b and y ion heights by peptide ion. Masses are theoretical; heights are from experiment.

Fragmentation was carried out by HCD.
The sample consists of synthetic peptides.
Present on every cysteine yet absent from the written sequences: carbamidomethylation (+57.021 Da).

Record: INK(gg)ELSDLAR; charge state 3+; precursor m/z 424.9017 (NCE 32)
175.119 35 y1
228.134 8 b2
246.156 28 y2
300.161 7 b4++
359.240 68 y3
470.272 5 b3
474.267 53 y4
523.285 4 y8++
561.299 100 y5
599.315 13 b4
674.383 38 y6
799.431 3 b6
803.426 35 y7

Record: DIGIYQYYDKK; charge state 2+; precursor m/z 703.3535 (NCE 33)
147.113 9 y1
229.118 43 b2
275.208 33 y2
286.140 100 b3
390.235 14 y3
399.224 13 b4
504.245 14 y7++
553.298 17 y4
560.787 5 y8++
562.287 2 b5
589.298 28 y9++
645.840 5 y10++
690.346 1 b6
716.361 27 y5
844.420 18 y6
853.409 2 b7
1007.483 78 y7
1120.567 6 y8
1177.589 46 y9

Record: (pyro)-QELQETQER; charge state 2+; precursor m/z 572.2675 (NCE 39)
175.119 83 y1
241.082 59 b2
267.138 5 y4++
304.162 21 y2
354.166 21 b3
432.220 20 y3
533.268 72 y4
662.310 100 y5
790.369 39 y6

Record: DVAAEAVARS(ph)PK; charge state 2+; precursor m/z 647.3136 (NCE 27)
147.113 8 y1
215.103 69 b2
244.166 89 y2
286.140 80 b3
357.177 43 b4
404.707 6 y7++
411.164 13 y3
486.219 26 b5
504.747 45 y9++
540.266 100 y10++
557.257 36 b6
567.265 18 y4
589.800 49 y11++
638.302 93 y5
656.325 13 b7
737.371 41 y6
808.408 65 y7
883.463 31 b9
937.450 42 y8
1008.487 41 y9
1050.462 35 b10
1079.525 33 y10

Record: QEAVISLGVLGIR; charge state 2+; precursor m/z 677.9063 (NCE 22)
175.119 5 y1
258.108 22 b2
288.203 2 y2
329.146 23 b3
345.224 16 y3
428.214 34 b4
458.309 14 y4
464.303 6 y9++
541.298 17 b5
557.377 7 y5
614.398 59 y6
628.330 5 b6
727.482 22 y7
741.414 7 b7
798.436 2 b8
814.515 100 y8
897.504 4 b9
927.599 93 y9
1010.588 4 b10
1026.667 22 y10
1097.704 33 y11
1226.747 3 y12

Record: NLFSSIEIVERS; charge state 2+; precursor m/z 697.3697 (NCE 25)
228.134 48 b2
262.151 6 y2
375.203 42 b3
391.194 9 y3
462.235 8 b4
490.262 18 y4
549.267 2 b5
583.806 10 y10++
603.346 16 y5
640.348 2 y11++
644.848 4 b11++
662.351 3 b6
732.389 40 y6
791.393 5 b7
845.473 21 y7
904.477 3 b8
932.505 36 y8
1003.546 2 b9
1019.537 91 y9
1166.605 100 y10

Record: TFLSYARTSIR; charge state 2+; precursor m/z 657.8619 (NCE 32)
175.119 75 y1
249.123 100 b2
362.207 12 b3
533.804 12 y9++
607.338 12 y10++
953.516 12 y8
1140.605 25 b10

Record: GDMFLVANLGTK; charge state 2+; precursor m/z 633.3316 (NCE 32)
147.113 4 y1
173.056 4 b2
248.160 7 y2
304.096 42 b3
305.182 20 y3
418.266 16 y4
451.165 14 b4
532.309 23 y5
564.249 9 b5
603.346 78 y6
663.317 2 b6
702.414 100 y7
815.499 75 y8
962.567 26 y9
1093.607 2 y10

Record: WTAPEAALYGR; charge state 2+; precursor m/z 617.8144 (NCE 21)
175.119 2 y1
232.140 5 y2
288.134 31 b2
359.171 13 b3
395.204 8 y3
438.732 32 y8++
474.251 49 y9++
508.288 8 y4
579.325 9 y5
585.267 2 b5
650.362 7 y6
656.304 1 b6
727.341 1 b7
779.405 5 y7
840.425 1 b8
876.457 100 y8
947.495 64 y9
1003.488 1 b9
1048.542 12 y10

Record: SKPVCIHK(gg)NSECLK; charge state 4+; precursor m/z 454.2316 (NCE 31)
147.113 11 y1
157.097 2 b3++
216.134 32 b2
260.197 5 y2
420.228 17 y3
496.745 6 y7++
533.597 100 y12+++
549.270 10 y4
565.275 16 y8++
572.286 2 b5
576.296 3 y13+++
621.817 11 y9++
636.302 16 y5
701.832 54 y10++
750.345 18 y6
751.366 46 y11++
992.483 8 y7
1129.542 4 y8

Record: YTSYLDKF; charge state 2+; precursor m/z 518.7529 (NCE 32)
166.086 64 y1
265.118 40 b2
294.181 77 y2
352.150 16 b3
409.208 53 y3
522.292 47 y4
685.356 27 y5
772.388 100 y6
873.435 62 y7

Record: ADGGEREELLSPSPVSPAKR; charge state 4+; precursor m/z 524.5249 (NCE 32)
175.119 8 y1
187.071 30 b2
236.156 5 y4++
244.093 3 b3
279.672 6 y5++
303.214 1 y2
313.519 15 y9+++
342.529 4 y10+++
374.251 2 y3
377.732 100 y7++
421.248 27 y8++
422.675 3 b8++
469.775 75 y9++
471.304 26 y4
479.217 5 b9++
513.291 47 y10++
535.759 2 b10++
558.336 48 y5
569.833 6 y11++
579.275 4 b11++
626.375 2 y12++
637.009 6 y18+++
657.404 13 y6
675.352 3 y19+++
715.301 1 b7
754.457 64 y7
841.489 18 y8
844.343 17 b8
938.542 20 y9
957.427 20 b9
1025.574 5 y10
1070.511 6 b10
1157.543 4 b11

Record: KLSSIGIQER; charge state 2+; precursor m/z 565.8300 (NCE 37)
175.119 12 y1
242.186 7 b2
304.162 2 y2
329.218 2 b3
432.220 4 y3
529.334 1 b5
545.304 3 y4
602.326 33 y5
715.410 11 y6
802.442 19 y7
889.474 100 y8
1002.558 44 y9

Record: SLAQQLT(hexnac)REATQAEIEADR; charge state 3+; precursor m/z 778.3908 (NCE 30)
175.119 97 y1
201.123 76 b2
272.160 16 b3
361.183 70 y3
490.226 51 y4
603.310 92 y5
694.842 32 y12++
732.352 76 y6
803.389 100 y7
846.905 19 y13++
865.931 56 b14++
903.447 18 y14++
931.448 40 y8
967.477 42 y15++
1032.496 53 y9
1067.025 63 y17++
1103.533 12 y10